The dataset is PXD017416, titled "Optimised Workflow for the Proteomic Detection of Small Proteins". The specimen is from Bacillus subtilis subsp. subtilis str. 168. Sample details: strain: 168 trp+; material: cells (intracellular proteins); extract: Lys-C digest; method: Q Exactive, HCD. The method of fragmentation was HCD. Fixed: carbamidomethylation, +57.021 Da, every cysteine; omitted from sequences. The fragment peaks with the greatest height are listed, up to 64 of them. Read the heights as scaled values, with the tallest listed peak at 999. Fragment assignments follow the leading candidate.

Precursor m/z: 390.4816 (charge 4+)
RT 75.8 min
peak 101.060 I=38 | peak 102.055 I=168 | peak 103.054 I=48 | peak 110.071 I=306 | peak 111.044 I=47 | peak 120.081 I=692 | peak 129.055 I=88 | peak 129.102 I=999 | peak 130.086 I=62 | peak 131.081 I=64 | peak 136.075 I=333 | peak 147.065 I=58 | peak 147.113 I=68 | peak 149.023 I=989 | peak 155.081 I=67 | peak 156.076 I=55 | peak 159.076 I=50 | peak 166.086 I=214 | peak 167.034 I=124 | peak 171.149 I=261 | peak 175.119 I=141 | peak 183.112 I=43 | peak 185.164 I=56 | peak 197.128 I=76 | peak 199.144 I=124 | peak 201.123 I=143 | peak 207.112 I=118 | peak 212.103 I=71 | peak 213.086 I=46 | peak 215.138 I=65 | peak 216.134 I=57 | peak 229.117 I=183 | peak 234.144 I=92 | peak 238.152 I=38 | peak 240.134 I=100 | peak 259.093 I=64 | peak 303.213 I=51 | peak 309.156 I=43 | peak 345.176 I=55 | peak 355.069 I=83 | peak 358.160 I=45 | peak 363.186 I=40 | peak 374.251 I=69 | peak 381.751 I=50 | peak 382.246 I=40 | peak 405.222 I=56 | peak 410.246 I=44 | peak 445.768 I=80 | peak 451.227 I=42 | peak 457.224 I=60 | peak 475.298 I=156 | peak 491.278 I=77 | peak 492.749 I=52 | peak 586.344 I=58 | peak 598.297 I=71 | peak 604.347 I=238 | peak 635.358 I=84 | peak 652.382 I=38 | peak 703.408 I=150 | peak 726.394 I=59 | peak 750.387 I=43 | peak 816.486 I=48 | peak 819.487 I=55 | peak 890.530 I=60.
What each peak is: 147.113 y1 +K, 234.144 y2 +S, 363.186 y3 +E, 491.278 y4 +K, 819.487 y7 +SKL, 410.246 y7(2+), 890.530 y8 +A, 445.768 y8(2+), 199.144 b2 +VV, 129.102 y1-18, 130.086 y1-17, 216.134 y2-18, 345.176 y3-18, 171.149 a2, 102.055 immonium E
Putative IDs:
1. VVVEEIASKLKESK (prob. 90%)
Mods: none | Calculated monoisotopic mass: 1557.8978 Da | Precursor mass error: -0.3 ppm | Share of listed intensity explained: 28% | Bonds covered: 7 of 13 | Protein: Large ribosomal subunit protein uL10 (rplJ, P42923) | Protein positions: 10-23